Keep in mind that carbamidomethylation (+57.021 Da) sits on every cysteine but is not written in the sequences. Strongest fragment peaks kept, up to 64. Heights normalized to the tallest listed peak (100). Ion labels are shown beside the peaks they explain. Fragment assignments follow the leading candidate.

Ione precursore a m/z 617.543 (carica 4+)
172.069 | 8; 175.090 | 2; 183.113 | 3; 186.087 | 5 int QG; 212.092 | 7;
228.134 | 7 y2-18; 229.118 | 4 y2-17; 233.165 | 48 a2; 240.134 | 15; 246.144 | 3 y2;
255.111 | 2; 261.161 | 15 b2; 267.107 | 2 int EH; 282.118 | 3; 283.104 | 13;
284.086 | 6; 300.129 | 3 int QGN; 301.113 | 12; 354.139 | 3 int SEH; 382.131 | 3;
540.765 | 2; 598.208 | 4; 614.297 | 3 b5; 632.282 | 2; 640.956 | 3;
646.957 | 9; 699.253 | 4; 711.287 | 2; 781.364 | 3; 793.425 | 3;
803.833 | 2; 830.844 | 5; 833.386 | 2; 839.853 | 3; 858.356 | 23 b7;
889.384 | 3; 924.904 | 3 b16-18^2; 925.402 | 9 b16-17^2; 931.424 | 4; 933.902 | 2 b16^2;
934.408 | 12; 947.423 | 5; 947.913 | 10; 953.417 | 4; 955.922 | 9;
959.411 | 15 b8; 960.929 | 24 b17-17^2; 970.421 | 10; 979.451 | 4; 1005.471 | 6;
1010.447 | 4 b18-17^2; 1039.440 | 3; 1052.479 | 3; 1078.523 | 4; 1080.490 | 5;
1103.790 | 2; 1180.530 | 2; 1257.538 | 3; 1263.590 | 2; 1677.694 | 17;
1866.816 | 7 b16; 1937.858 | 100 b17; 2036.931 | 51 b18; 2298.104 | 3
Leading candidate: FLSEHEDTPAEHRDTTAVQGNL (confidence 90%)
Chemical formula: C104H159N31O39 | Theoretical neutral mass: 2466.1411 Da | Bonds covered: 8 of 21 | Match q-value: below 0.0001 | Neutral mass: 2466.143 Da | Residues whose order the peaks leave open: F1-L2, S3-H5, E6-D7, P9-T16, Q19-G20, N21-L22

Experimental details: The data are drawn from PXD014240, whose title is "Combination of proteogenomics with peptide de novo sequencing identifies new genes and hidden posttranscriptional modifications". Sample from Sordaria macrospora. The protease here was trypsin.